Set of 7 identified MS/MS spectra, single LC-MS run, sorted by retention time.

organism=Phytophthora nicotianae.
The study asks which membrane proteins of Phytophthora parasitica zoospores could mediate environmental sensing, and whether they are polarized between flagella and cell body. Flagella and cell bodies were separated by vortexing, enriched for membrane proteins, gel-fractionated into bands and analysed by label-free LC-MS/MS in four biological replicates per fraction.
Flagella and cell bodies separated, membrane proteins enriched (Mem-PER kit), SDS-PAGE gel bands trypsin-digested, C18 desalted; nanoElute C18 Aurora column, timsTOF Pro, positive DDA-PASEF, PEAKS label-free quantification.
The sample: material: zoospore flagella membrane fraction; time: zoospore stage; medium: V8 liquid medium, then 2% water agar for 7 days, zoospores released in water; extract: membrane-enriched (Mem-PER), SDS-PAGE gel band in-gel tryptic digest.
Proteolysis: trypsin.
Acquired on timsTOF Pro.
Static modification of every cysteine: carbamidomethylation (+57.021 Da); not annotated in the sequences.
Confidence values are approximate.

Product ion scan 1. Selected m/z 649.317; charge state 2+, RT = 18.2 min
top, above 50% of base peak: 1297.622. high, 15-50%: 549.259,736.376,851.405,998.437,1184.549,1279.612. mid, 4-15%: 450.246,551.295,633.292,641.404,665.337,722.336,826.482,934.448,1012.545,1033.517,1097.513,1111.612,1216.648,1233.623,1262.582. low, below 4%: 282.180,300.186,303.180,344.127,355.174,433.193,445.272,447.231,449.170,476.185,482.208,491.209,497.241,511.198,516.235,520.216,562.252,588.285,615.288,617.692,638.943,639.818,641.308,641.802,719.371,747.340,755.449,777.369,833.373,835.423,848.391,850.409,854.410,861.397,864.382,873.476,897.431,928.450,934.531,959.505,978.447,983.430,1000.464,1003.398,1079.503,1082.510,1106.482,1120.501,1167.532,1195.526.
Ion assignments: b3-H2O at 282.180, b3 at 300.186, y2 at 303.180, b4 at 447.231, int SVM[+15.9949]D at 449.170, y3 at 450.246, y8-NH3++ at 491.209, y9++ at 549.259, y4 at 551.295, b5 at 562.252, b6-H2O at 615.288, b6 at 633.292, y5 at 665.337, y6 at 736.376, b7 at 747.340, b8 at 848.391, y7 at 851.405, y8-CH4SO at 934.448, y8 at 998.437, y9-CH4SO at 1033.517, y9-H2O at 1079.503, y9 at 1097.513, b10-NH3 at 1106.482, y10-NH3 at 1167.532, y10 at 1184.549, prec at 1297.622
Proposed peptide: LSVM[+15.9949]DANTFQR
Conf.: 99%
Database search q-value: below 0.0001

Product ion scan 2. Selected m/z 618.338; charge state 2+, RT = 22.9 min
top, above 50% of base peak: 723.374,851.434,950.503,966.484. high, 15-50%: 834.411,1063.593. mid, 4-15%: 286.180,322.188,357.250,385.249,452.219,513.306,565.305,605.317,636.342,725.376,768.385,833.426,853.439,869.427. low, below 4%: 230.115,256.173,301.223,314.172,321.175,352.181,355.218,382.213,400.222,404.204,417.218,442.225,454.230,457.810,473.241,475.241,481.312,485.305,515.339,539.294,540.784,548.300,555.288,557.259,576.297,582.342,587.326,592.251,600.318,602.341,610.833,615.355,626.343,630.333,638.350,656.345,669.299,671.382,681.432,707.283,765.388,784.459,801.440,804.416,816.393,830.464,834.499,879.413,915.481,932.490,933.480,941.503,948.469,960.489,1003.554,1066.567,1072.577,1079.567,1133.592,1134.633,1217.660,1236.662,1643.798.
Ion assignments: b3 at 286.180, y3 at 321.175, a4 at 357.250, b4 at 385.249, int QSAL at 400.222, y8-H2O++ at 417.218, y4 at 452.219, b5 at 513.306, y5 at 565.305, y6 at 636.342, b7 at 671.382, y7 at 723.374, b8 at 784.459, y8-H2O at 833.426, y8-NH3 at 834.411, y8 at 851.434, y9-H2O at 932.490, y9-NH3 at 933.480, y9 at 950.503, y10 at 1063.593, y11 at 1134.633
Proposed peptide: TALVQSALMSSK
Conf.: 99%
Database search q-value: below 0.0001

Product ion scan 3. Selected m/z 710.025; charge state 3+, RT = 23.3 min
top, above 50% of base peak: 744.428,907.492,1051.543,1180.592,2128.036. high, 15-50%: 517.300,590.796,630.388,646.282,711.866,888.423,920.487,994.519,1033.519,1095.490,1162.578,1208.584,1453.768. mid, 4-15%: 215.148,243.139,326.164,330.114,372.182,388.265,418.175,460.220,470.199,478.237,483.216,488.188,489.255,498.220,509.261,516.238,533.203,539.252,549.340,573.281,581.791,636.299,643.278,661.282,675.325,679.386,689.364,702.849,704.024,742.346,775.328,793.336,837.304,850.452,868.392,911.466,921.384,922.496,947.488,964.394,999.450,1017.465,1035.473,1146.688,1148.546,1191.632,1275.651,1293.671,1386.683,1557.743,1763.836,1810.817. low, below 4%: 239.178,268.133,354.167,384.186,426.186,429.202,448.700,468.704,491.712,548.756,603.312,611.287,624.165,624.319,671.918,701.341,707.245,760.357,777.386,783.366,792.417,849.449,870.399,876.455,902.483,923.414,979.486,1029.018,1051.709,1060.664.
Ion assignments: b9++ at 491.712, b10-H2O++ at 539.252, y5 at 549.340, prec-H2O+++ at 704.024, y8 at 792.417, y9 at 849.449, y10-H2O at 902.483, y10 at 920.487, b9-H2O at 964.394, y19++ at 979.486, y20++ at 1029.018, b10 at 1095.490, b11 at 1208.584, b18 at 1763.836
Proposed peptide: AVM[+15.9949]EHSSHSILAGDGALAFAK
Conf.: 90%
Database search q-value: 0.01

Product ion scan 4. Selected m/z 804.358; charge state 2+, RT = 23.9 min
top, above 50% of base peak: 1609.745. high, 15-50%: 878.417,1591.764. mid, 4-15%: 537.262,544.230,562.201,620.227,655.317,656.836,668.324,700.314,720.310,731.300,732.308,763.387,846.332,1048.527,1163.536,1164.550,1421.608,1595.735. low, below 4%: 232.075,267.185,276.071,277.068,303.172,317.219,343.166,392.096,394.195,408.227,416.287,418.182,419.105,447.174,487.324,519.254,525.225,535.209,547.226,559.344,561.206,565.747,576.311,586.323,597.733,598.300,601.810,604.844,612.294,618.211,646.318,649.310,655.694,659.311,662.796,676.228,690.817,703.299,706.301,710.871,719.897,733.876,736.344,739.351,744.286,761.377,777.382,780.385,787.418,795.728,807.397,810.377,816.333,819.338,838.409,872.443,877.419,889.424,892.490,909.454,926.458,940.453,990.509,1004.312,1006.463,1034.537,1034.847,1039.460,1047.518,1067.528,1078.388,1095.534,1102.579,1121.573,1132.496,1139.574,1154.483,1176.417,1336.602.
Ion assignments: y3 at 317.219, y4 at 416.287, y5 at 487.324, b5 at 561.206, b6 at 618.211, b7 at 731.300, b8 at 846.332, y8 at 877.419, y9 at 990.509, y10 at 1047.518
Proposed peptide: GLDCDGIDCDAVAVK
Conf.: 90%
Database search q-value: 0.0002

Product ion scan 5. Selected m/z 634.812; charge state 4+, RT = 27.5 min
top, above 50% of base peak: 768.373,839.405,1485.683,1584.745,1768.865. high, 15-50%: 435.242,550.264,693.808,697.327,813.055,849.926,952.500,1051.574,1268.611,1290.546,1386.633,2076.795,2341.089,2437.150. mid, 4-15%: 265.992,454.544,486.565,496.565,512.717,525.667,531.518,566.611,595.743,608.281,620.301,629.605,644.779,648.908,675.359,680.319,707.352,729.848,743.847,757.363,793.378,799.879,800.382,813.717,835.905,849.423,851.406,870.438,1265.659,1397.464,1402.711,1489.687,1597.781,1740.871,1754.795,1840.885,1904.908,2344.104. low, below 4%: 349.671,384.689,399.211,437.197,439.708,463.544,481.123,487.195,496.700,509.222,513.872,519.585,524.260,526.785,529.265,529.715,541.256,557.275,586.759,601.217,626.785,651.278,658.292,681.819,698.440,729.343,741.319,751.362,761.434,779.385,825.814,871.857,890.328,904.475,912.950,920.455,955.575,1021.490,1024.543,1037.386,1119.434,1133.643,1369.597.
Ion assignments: y6++ at 384.689, y3 at 435.242, b8++ at 439.708, y4 at 550.264, b16+++ at 566.611, b13++ at 693.808, y5 at 697.327, y13-NH3++ at 757.363, y6 at 768.373, y22+++ at 813.055, y7 at 839.405, b16++ at 849.423, b18++ at 920.455, y8 at 952.500, y9 at 1051.574, y11 at 1265.659, prec++ at 1268.611, b13-NH3 at 1369.597, y12 at 1402.711, b14 at 1485.683, b15 at 1584.745, a17 at 1740.871, b17 at 1768.865, b22-H2O at 2344.104, y22 at 2437.150
Proposed peptide: VPAQTHEDGAQHDVVLAAFDYPR
Conf.: 99%
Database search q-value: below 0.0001

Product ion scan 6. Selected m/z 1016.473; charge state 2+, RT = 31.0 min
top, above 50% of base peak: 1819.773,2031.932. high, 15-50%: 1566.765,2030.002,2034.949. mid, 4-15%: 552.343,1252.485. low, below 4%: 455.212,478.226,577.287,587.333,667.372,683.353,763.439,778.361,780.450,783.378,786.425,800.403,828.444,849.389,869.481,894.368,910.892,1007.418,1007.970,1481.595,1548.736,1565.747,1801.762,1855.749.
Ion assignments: int PELD at 455.212, b5 at 552.343, y5 at 577.287, b6 at 667.372, y7 at 778.361, b7 at 780.450, prec-NH3++ at 1007.970, y11 at 1252.485, y16-H2O at 1801.762, y16 at 1819.773, prec at 2031.932
Proposed peptide: VLPELDLDEDDSNVDESK
Conf.: 90%
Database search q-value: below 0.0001

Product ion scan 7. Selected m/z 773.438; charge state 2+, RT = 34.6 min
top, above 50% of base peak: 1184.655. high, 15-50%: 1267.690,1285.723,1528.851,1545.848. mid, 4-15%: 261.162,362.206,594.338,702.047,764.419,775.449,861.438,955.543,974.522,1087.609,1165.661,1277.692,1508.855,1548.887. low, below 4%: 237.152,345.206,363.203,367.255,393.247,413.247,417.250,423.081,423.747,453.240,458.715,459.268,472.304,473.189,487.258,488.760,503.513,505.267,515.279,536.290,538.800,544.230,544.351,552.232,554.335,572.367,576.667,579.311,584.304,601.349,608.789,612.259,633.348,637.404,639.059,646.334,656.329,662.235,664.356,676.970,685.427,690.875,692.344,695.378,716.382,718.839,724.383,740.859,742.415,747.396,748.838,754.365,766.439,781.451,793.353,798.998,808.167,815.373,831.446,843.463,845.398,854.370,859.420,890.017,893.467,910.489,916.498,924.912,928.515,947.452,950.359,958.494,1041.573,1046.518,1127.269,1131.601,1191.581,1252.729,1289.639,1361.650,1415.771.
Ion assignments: b2 at 261.162, b3 at 362.206, b4 at 459.268, y4-H2O at 487.258, y4 at 505.267, b5-H2O at 554.335, b6 at 685.427, y6 at 747.396, prec-H2O++ at 764.419, b7-H2O at 781.451, y7 at 861.438, b8-H2O at 910.489, b8 at 928.515, y8 at 974.522, y9 at 1087.609, y10 at 1184.655, y11-H2O at 1267.690, y11 at 1285.723, y12-NH3 at 1415.771
Proposed peptide: IFTPLLNEIETQK
Conf.: 99%
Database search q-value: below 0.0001